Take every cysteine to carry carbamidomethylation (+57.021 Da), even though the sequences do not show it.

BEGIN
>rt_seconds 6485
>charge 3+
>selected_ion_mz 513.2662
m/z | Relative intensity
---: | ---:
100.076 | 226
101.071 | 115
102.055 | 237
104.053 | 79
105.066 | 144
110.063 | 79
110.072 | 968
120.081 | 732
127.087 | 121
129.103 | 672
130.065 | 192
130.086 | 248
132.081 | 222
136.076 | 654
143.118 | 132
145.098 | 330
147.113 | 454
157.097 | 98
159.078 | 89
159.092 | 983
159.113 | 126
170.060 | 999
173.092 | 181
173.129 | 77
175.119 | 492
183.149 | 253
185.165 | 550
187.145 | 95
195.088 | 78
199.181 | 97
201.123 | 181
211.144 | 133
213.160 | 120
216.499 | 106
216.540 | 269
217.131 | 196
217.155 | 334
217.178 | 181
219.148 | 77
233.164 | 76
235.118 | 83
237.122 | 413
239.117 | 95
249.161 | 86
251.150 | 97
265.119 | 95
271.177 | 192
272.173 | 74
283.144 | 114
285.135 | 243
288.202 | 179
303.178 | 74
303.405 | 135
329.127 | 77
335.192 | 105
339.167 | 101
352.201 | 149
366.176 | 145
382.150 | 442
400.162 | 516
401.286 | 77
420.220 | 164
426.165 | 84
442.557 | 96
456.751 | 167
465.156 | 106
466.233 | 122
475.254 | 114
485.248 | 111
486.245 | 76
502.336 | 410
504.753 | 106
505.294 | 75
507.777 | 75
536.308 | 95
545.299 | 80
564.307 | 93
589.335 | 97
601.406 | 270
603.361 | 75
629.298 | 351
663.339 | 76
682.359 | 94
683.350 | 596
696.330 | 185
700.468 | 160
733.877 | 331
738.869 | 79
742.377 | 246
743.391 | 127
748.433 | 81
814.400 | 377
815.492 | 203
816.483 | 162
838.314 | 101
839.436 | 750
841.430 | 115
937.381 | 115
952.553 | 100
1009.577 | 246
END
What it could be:
1) ATD[-18.0106]CVGHDVVTLLR	90%
Theoretical neutral mass: 1536.7719 Da | Intensity explained: 23% | Bond coverage: 11 of 13 | Organism: Homo sapiens | Neutral mass: 1536.777 Da
Fragment ions:
ion	m/z
Imm-H	110.072
a2	145.098
b2	173.092
y1	175.119
y2-NH3	271.177
y2	288.202
y3	401.286
y4	502.336
y9^2	505.294
y5	601.406
y12^2	683.350
y6	700.468
y13^2	733.877
y7	815.492
b8	838.314
b9	937.381
y8	952.553
y9	1009.577

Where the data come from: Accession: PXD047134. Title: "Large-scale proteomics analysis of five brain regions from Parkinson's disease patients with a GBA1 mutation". Sample from Homo sapiens. The sample: material: brain tissue; clinical group: idiopathic Parkinson's disease. Cleaved with trypsin. Instrument and fragmentation method: Q Exactive HF, HCD.